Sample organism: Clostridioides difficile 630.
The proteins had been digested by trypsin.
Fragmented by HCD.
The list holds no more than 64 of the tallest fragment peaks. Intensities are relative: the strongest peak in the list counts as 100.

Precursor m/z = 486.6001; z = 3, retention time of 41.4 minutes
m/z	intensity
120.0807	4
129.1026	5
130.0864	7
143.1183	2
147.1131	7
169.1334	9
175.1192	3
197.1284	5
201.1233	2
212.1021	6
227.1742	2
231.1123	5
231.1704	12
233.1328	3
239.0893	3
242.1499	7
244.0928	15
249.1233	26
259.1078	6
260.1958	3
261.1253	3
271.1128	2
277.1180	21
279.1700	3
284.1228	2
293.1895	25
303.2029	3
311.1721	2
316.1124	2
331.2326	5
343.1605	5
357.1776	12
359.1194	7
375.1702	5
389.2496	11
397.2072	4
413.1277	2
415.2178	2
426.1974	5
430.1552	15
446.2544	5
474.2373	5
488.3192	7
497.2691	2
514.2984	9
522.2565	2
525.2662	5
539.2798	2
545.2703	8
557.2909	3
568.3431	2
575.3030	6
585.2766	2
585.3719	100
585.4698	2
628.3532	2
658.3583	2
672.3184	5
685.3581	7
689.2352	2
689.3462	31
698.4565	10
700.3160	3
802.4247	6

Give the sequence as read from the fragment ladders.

For precursor m/z 486.6001 and charge 3+: neutral mass 1456.778 Da.

For the y series, read from the C-terminus and start from water plus a proton (19.018):
y1 147.1131: +128.0953 = K
y2 260.1958: +113.0827 = L/I
y3 331.2326: +71.0368 = A
y4 446.2544: +115.0218 = D
y5 575.3030: +129.0486 = E
y6 689.3462: +114.0432 = N
y7 802.4247: +113.0785 = L/I
Beyond the last y ion, up to the whole peptide (MH+): 655.36 = a stretch of undetermined residues

From a start of one proton (1.007), the b ions read from the N-terminal end:
b2 242.1499: +241.1426 = a mass that would fit L/I + Q
b3 357.1776: +115.0277 = D

Between the cleavages of b 357.1776 and y 802.4247, by the precursor mass: 299.19 = a stretch of undetermined residues

Sequence with mass gaps: <gap 241.1426>D<gap 299.19>LNEDALK. Mass does not tell L from I, so L stands for either.

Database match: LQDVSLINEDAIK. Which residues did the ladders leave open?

- LQ: calculated 241.143, observed 241.1426
- VSL: calculated 299.185, observed 299.19
Calculated mass 1456.777 Da; observed 1456.778 Da.

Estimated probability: 99%
Fragment matches:
129.1026 y1-H2O
130.0864 y1-NH3
147.1131 y1
242.1499 b2
260.1958 y2
316.1124 int(EDA)
331.2326 y3
343.1605 int(QDV)
357.1776 b3
359.1194 int(NED)
415.2178 int(DVSL)
430.1552 int(NEDA)
446.2544 y4
525.2662 b5-H2O
557.2909 y5-H2O
575.3030 y5
672.3184 y6-NH3
689.3462 y6
802.4247 y7